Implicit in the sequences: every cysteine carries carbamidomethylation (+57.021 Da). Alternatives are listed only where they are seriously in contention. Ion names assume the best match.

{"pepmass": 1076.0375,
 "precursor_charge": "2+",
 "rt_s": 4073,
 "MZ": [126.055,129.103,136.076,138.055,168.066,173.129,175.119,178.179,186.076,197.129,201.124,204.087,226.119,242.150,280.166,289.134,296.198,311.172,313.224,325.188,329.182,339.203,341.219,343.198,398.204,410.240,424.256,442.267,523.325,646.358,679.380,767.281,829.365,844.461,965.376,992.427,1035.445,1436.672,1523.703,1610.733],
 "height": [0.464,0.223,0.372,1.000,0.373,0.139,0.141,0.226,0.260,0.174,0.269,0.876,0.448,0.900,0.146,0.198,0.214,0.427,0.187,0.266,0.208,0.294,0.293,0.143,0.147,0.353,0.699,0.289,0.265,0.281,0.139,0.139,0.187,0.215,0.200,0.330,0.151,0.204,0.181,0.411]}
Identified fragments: 242.150: b3, 424.256: b5-H2O, 1610.733: y15, 410.240: PQLA internal, 339.203: PQL internal, 341.219: b4, 442.267: b5, 646.358: y6, 523.325: b6-H2O, 844.461: y8, 1436.672: y13, 313.224: a4, 1523.703: y14
Proposed sequence: GAIVTVSSGSCCKPTPQLAAF (0.90)
Calculated mass: 2150.0500 Da
Explained intensity: 37%
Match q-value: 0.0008
Taxon: Mus musculus

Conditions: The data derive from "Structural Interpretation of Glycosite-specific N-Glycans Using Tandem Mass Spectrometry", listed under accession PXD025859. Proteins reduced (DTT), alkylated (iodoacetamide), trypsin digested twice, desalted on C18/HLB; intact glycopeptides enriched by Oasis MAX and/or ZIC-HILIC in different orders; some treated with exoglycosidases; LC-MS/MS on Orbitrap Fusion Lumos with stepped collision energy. Sample conditions: organism: Mus musculus; material: brain; treatment: untreated; extract: MAX glycopeptide enrichment. Peptides were produced with trypsin as the protease. Fragmentation: HCD; instrument: Orbitrap Fusion Lumos.